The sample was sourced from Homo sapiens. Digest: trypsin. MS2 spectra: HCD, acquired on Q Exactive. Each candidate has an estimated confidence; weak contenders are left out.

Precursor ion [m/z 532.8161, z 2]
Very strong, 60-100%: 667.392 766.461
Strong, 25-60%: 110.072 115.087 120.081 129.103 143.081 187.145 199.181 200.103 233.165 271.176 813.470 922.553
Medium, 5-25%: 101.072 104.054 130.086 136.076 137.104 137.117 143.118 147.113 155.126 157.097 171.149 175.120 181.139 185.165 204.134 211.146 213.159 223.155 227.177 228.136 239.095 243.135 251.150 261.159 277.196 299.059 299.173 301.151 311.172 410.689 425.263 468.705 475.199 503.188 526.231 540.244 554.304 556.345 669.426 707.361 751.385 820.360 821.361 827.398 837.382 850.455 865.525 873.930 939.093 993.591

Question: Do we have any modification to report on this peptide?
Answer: Yes, this peptide has a heavy SILAC label on R10.

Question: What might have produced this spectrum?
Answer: AAGVVLEMIR[+6.0201] - very high

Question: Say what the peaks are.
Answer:
766.461: y6
667.392: y5
200.103: b3
271.176: a4
922.553: y8
143.081: b2
115.087: a2
181.139: y1
554.304: y4
299.173: b4
425.263: y3
228.136: AGV internal
865.525: y7
993.591: y9
104.054: immonium M
277.196: y2-17

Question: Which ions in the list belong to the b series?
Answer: b2, b3 and b4.

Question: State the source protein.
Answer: RuvB-like 2 (RUVBL2, Q9Y230), residues 55 to 64.

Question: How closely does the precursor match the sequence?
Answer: The m/z calculates to 532.8150, so the error is +2.0 ppm.

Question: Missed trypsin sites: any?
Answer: It has none.